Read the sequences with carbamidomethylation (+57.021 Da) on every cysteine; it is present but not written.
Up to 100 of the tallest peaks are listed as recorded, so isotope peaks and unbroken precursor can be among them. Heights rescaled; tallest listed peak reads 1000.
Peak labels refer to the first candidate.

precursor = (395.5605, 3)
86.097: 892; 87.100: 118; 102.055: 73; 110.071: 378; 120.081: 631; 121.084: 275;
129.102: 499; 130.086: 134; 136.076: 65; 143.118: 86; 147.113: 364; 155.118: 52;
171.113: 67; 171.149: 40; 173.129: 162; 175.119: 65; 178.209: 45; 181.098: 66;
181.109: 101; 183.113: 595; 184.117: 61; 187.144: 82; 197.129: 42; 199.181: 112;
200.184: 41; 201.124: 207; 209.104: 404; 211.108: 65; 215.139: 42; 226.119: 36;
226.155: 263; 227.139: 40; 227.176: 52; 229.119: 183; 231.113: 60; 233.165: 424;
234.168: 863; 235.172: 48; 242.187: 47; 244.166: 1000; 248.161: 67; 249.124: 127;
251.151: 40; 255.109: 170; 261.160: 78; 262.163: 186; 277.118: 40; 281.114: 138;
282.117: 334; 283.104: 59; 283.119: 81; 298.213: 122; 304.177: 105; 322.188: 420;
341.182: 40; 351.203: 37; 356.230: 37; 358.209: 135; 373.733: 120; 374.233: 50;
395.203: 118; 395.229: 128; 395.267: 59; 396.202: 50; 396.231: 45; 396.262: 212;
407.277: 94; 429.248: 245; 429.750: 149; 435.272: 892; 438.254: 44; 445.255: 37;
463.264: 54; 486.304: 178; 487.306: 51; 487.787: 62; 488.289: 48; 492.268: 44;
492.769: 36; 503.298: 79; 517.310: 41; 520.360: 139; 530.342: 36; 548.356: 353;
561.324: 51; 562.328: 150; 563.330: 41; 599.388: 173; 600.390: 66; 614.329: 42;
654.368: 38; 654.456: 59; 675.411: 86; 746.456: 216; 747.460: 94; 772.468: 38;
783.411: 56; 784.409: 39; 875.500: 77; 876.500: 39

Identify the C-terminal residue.
Residue: lysine (K).

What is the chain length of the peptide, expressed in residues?
Residues: 10.

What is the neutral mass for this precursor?
Neutral mass: 1183.660 Da; formula: (m/z − 1.00728) × 3.

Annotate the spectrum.
mz,ion
147.113,y1
244.166,y2
358.209,y3
486.304,y4
599.388,y5
746.456,y6
373.733,y6++
875.500,y7
438.254,y7++
487.787,y8++
211.108,b2
129.102,y1-H2O
130.086,y1-NH3
226.155,y2-H2O
227.139,y2-NH3
341.182,y3-NH3
429.248,y7-H2O++
183.113,a2
356.230,internal LKN
503.298,internal FLKN
86.097,imm. L/I
102.055,imm. E
120.081,imm. F
87.100,imm. L/I M+1
184.117,a2 M+1
374.233,y6++ M+1
429.750,y7-H2O++ M+1
487.306,y4 M+1
488.289,y8++ M+1
600.390,y5 M+1
747.460,y6 M+1
876.500,y7 M+1

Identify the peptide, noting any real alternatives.
[Glu->pyro-Glu]-EVVEFLKNPK, high, 99%

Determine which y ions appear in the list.
y1, y2, y3, y4, y5, y6, y7 and y8.

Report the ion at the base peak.
m/z 244.166 is assigned as y2, that is, the last 2 residues (PK), charge 1+.

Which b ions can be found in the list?
b2.

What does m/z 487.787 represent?
That's y8++ at m/z 487.787, in other words the last 8 residues (VEFLKNPK), charge 2+.